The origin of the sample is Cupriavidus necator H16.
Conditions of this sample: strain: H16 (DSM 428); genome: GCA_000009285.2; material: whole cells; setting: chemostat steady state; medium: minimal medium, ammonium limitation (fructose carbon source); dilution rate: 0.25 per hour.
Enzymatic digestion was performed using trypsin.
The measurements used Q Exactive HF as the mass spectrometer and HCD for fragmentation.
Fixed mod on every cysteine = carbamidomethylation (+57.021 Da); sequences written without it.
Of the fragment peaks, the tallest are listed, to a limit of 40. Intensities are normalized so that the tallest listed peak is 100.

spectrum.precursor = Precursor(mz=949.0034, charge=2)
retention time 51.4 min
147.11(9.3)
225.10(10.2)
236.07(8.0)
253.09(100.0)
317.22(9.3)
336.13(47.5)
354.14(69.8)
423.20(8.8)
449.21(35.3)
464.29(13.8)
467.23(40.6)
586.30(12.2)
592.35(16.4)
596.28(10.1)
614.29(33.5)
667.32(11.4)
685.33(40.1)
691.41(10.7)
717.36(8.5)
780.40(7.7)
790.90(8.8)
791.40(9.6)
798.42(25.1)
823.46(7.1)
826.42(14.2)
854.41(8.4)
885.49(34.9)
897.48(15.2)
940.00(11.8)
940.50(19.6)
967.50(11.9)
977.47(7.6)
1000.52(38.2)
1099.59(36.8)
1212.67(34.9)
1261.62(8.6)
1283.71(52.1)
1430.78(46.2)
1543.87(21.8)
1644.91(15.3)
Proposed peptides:
  DHTLFALVDGHVQFAVK (secure)
Molecular formula: C88H133N23O24
Calculated monoisotopic mass: 1895.9894 Da
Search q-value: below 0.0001
Species: Cupriavidus necator
Explained peaks: 147.11: y1, 317.22: y3, 464.29: y4, 592.35: y5, 691.41: y6, 885.49: y8, 1000.52: y9, 1099.59: y10, 1212.67: y11, 1283.71: y12, 1430.78: y13, 1543.87: y14, 1644.91: y15, 253.09: b2, 354.14: b3, 467.23: b4, 614.29: b5, 685.33: b6, 798.42: b7, 897.48: b8, 717.36: b13++, 790.90: b14++, 826.42: b15++, 336.13: b3-H2O, 449.21: b4-H2O, 596.28: b5-H2O, 667.32: b6-H2O, 780.40: b7-H2O, 225.10: a2, 586.30: a5, 940.00: precursor-H2O++, 940.50: precursor-NH3++, 791.40: b14++ isotope